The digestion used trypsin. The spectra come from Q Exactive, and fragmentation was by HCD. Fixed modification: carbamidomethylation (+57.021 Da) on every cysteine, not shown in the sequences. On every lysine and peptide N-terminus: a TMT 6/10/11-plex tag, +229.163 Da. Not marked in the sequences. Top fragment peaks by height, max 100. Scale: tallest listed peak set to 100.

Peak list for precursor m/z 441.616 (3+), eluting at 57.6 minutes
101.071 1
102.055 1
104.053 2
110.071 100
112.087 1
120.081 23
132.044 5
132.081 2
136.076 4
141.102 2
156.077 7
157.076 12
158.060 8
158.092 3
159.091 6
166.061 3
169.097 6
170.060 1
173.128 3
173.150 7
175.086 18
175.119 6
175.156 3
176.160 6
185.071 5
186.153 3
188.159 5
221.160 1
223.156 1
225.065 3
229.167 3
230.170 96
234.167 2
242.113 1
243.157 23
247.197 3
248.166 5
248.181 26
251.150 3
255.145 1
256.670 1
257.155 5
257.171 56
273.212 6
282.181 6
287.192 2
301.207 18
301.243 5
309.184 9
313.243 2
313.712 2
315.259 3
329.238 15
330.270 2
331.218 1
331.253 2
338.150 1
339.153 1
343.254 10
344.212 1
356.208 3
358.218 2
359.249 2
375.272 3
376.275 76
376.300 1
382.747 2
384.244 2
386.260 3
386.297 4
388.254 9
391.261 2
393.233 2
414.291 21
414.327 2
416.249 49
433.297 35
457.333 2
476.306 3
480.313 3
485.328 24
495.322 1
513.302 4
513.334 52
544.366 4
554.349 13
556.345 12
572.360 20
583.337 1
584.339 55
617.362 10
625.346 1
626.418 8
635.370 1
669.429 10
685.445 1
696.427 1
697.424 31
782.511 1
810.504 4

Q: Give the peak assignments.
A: 376.28 -> y1 +K, 513.33 -> y2 +H, 257.17 -> y2 2+, 626.42 -> y3 +I, 313.71 -> y3 2+, 416.25 -> b1 +W, 513.30 -> b2 +P, 584.34 -> b3 +A, 697.42 -> b4 +L, 810.50 -> b5 +I, 359.25 -> y1-NH3, 495.32 -> y2-H2O, 388.25 -> a1, 556.35 -> a3, 669.43 -> a4, 782.51 -> a5, 141.10 -> int PA-CO, 169.10 -> int PA, 223.16 -> int IH-CO, 251.15 -> int IH, 282.18 -> int PAL, 110.07 -> H immonium, 159.09 -> W immonium, 230.17 -> intact tag

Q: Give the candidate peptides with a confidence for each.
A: WPALIHK
Conf.: 0.99

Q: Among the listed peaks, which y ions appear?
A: y1, y2 and y3.

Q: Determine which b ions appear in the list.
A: b1, b2, b3, b4 and b5.